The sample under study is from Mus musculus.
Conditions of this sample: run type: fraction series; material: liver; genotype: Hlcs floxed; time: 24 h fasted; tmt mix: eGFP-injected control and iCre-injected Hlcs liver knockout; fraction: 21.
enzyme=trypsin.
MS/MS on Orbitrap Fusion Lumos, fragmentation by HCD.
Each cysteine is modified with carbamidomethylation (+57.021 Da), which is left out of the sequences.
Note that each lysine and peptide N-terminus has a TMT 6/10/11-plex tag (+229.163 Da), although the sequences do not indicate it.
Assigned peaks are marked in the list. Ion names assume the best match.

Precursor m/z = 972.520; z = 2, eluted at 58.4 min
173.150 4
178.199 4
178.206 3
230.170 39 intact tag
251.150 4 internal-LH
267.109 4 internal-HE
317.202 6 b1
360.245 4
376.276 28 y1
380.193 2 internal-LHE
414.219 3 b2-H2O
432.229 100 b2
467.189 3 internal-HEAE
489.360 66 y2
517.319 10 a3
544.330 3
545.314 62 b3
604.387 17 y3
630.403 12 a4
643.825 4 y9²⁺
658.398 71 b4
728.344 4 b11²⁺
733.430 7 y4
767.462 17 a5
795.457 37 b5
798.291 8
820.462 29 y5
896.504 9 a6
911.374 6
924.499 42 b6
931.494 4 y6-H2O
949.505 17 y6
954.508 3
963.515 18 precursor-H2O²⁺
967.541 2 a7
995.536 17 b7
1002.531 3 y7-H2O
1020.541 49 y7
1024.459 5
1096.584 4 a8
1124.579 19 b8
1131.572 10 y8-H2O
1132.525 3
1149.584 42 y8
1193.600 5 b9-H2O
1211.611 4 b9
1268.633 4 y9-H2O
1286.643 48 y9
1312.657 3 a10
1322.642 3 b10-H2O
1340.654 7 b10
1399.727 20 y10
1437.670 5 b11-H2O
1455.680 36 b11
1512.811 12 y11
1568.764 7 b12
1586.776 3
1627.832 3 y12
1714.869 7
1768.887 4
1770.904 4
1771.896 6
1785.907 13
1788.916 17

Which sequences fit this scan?
SDILHEAESEDLK (confident)

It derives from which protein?
Enoyl-CoA hydratase domain-containing protein 3, mitochondrial (Echdc3, Q9D7J9), residues 80 to 92.

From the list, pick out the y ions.
y1, y2, y3, y4, y5, y6, y7, y8, y9, y10, y11 and y12.

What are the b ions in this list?
b1, b2, b3, b4, b5, b6, b7, b8, b9, b10, b11 and b12.